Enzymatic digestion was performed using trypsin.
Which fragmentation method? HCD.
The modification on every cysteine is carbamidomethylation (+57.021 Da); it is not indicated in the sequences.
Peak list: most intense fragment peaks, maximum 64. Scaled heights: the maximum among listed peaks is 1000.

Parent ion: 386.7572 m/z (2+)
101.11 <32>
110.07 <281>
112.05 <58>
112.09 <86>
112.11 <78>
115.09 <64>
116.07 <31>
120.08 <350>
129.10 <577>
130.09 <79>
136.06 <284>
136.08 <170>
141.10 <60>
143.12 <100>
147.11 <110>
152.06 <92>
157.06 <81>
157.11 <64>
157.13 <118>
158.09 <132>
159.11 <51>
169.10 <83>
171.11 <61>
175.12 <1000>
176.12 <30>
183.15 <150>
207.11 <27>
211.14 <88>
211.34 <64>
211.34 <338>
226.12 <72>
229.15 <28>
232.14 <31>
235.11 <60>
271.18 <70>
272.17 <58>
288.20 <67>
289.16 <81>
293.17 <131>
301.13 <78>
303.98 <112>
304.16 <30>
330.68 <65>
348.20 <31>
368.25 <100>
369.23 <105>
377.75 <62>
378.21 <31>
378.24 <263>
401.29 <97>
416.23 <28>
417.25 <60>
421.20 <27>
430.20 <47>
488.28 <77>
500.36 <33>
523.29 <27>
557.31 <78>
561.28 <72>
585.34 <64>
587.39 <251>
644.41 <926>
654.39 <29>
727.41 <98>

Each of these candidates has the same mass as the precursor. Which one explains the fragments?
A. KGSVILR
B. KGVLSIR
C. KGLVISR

Best fit: A

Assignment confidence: secure
Ion assignments: 101.11 (a1) | 112.09 (imm(R-NH3)) | 157.11 (y1-H2O) | 158.09 (y1-NH3) | 169.10 (b2-NH3) | 175.12 (y1) | 271.18 (y2-NH3) | 288.20 (y2) | 377.75 (precursor-H2O(2+)) | 378.24 (precursor-NH3(2+)) | 401.29 (y3) | 500.36 (y4) | 587.39 (y5) | 644.41 (y6)